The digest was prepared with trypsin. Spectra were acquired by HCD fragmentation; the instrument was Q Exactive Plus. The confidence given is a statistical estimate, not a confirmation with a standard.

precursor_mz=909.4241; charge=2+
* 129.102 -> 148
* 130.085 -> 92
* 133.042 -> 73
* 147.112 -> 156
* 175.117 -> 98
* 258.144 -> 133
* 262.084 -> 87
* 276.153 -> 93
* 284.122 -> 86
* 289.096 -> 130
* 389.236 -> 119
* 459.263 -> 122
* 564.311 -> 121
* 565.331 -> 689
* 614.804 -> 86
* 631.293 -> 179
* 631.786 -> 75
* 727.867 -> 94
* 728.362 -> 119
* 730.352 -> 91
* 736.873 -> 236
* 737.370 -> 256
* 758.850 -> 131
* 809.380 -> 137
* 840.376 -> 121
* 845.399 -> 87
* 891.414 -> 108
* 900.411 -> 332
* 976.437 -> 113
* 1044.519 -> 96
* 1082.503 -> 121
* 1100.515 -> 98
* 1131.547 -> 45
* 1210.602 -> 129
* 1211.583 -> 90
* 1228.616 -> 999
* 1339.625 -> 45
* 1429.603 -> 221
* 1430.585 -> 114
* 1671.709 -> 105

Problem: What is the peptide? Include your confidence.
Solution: EATC[Carbamidomethyl]QPSGTRPEDIEK (confident)

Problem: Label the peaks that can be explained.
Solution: 147.11 = y1, 276.15 = y2, 389.24 = y3, 730.35 = y6, 1044.52 = y9, 1131.55 = y10, 1228.62 = y11, 614.80 = y11++, 758.85 = y13++, 809.38 = y14++, 1429.60 = b13, 1671.71 = b15, 129.10 = y1-H2O, 130.09 = y1-NH3, 258.14 = y2-H2O, 1210.60 = y11-H2O, 1211.58 = y11-NH3, 1339.63 = y12-NH3, 284.12 = b3-H2O, 900.41 = p-H2O++, 262.08 = int TC[Carbamidomethyl], 289.10 = int C[Carbamidomethyl]Q, 133.04 = imm C(cam)

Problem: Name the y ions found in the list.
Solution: y1, y2, y3, y6, y9, y10, y11, y13 and y14.

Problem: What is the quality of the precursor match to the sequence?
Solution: A theoretical m/z of 909.4203 puts the error at +4.1 ppm.

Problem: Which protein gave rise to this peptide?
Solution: Microtubule-associated protein tau (Mapt, P10637), residues 148 to 163.

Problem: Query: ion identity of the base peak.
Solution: m/z 1228.616 represents y11, namely the last 11 residues (PSGTRPEDIEK), charge 1+.